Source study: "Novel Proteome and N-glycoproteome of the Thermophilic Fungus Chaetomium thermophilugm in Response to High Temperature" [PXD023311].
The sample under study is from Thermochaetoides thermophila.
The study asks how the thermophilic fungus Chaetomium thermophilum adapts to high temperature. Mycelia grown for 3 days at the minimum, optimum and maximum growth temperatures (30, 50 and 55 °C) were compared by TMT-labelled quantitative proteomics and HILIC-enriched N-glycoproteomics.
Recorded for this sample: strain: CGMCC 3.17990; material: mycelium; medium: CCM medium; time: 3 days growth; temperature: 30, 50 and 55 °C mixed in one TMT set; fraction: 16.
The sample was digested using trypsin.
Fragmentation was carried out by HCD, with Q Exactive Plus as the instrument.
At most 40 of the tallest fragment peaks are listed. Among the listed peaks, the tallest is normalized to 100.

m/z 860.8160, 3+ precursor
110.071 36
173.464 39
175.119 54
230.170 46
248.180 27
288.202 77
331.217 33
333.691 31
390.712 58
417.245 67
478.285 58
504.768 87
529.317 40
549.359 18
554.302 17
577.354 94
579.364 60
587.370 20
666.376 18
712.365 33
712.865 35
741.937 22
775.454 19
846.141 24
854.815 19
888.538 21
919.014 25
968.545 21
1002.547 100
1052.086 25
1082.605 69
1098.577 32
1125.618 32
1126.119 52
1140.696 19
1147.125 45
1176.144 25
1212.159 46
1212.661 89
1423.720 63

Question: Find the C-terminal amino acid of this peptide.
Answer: R, that is, arginine.

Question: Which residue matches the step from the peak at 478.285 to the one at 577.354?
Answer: The peaks are 99.069 apart, matching valine (V) with residue mass 99.068.

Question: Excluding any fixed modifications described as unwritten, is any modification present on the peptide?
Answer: The answer is yes: a TMT 6/10/11-plex tag on the N-terminus.

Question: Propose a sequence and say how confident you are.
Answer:
- [TMT6plex]-TFVPTLLRPPMPEQVIDELR (0.99)

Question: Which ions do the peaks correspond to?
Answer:
* 175.119 = y(1)
* 230.170 = intact tag
* 288.202 = y(2)
* 331.217 = b(1)
* 417.245 = y(3)
* 478.285 = b(2)
* 549.359 = a(3)
* 577.354 = b(3)
* 579.364 = b(8)++
* 712.365 = y(12)++
* 712.865 = y(12)++ M+1
* 741.937 = b(11)++
* 775.454 = b(5)
* 854.815 = precursor-H2O+++
* 888.538 = b(6)
* 919.014 = b(14)++
* 968.545 = b(15)++
* 1002.547 = y(17)++
* 1052.086 = y(18)++
* 1082.605 = b(17)++
* 1098.577 = y(9)
* 1125.618 = y(19)++
* 1126.119 = y(19)++ M+1
* 1140.696 = b(8)-NH3
* 1147.125 = b(18)++
* 1423.720 = y(12)

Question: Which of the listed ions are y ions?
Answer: y1, y2, y3, y9, y12, y17, y18 and y19.

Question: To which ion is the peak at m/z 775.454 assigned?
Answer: m/z 775.454 represents b(5), namely the first 5 residues (TFVPT), charge 1+.